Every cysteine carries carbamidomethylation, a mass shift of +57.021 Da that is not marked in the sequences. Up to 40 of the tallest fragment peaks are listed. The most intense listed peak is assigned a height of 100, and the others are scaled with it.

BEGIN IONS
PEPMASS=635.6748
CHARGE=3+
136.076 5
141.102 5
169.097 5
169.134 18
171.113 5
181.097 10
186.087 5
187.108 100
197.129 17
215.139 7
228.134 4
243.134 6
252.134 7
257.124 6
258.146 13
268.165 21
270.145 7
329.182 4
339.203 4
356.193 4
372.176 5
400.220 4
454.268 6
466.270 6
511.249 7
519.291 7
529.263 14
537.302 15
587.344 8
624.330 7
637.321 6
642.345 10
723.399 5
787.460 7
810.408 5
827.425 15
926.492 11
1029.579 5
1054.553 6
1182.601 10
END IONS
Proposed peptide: LSQAELGQVQQPTAPVAPA, probability 0.99
Modified residues: none
Chemical formula: C83H137N23O28
Monoisotopic mass: 1904.0003 Da
Precursor error: +1.2 ppm
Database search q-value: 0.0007
Termini: one end was not made by the enzyme
Stretches of unproven order: L1-Q3, G7-Q8, P12-A14, P15-V16, P18-A19
Ion assignments: y2-H2O 169.097, int(PV-CO) 169.134, int(LG) 171.113, int(GQ) 186.087, y2 187.108, int(PV) 197.129, int(EL-CO) 215.139, int(QV) 228.134, int(EL) 243.134, int(PTA-H2O) 252.134, int(QQ) 257.124, y3 258.146, int(APV) 268.165, int(PTA) 270.145, b3 329.182, y4-H2O 339.203, int(QVQ) 356.193, b4 400.220, y5 454.268, b5-H2O 511.249, b5 529.263, int(PTAPVA) 537.302, b6-H2O 624.330, b6 642.345, y8 723.399, b8-NH3 810.408, b8 827.425, b9 926.492, b10 1054.553, b11 1182.601

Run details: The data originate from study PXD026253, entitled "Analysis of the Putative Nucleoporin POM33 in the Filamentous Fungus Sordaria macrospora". Sample source (organism): Sordaria macrospora. Conditions of this sample: material: mycelium; medium: biomalt maize medium (BMM), liquid; time: 3 days growth; extract: anti-TagRFP-T pulldown, in-gel tryptic digest. For digestion, trypsin was used. The spectra were recorded on Q Exactive HF. Fragments with a clear isotope pattern were recalculated as singly charged ions.